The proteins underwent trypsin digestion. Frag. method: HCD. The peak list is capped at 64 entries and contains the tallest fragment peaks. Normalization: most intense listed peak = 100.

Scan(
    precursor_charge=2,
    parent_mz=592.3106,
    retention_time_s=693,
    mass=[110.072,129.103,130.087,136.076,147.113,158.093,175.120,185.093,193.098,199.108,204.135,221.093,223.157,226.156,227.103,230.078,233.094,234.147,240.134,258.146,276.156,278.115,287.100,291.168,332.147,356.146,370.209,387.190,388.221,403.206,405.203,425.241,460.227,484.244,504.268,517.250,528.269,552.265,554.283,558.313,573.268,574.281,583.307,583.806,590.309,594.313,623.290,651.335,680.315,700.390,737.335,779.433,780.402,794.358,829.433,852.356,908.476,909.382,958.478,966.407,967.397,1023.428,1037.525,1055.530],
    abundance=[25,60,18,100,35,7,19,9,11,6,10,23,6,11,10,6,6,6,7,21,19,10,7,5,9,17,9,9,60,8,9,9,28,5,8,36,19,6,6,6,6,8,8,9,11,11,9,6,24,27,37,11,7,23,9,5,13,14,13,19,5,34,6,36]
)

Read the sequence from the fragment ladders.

Given a precursor m/z of 592.3106 and a charge of 2+, the neutral mass equals 1182.607 Da.

y series read C-terminus first; origin at water plus a proton (19.018):
y1 147.113: +128.095 = K
y2 276.156: +129.043 = E
y3 405.203: +129.047 = E
y4 504.268: +99.065 = V
y6 700.390: +196.122 = a gap that could be P + V
y7 829.433: +129.043 = E
y8 958.478: +129.045 = E
y9 1055.530: +97.052 = P
Taking the last y ion from MH+ leaves 128.08 = K

With a proton (1.007) as the starting point, the b ladder from the N-terminus reads:
b2 226.156: +225.149 = a gap that could be K + P
b4 484.244: +258.088 = a mass that would fit E + E
b? 779.433: +295.189 = an unresolved gap
b? 908.476: +129.043 = E
b? 1037.525: +129.049 = E
End of the b ladder to MH+ - H2O: 128.08 = K

Combined: KPEE[196.122 Da]VEEK. These steps give only the mass of each gap.

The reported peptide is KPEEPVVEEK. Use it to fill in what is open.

196.122: PV, 196.121 by calculation
Calculated mass 1182.613 Da; observed 1182.607 Da.

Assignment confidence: highly likely, 90%
Peaks accounted for: [(129.103, "y1-H2O"), (130.087, "y1-NH3"), (147.113, "y1"), (226.156, "b2"), (258.146, "y2-H2O"), (276.156, "y2"), (356.146, "int PEE"), (387.190, "y3-H2O"), (405.203, "y3"), (425.241, "int EPVV"), (484.244, "b4"), (504.268, "y4"), (528.269, "y9++"), (552.265, "int PEEPV"), (554.283, "int PVVEE"), (583.307, "precursor-H2O++"), (583.806, "precursor-NH3++"), (651.335, "int PEEPVV"), (700.390, "y6"), (779.433, "b7"), (829.433, "y7"), (908.476, "b8"), (958.478, "y8"), (1037.525, "b9"), (1055.530, "y9")]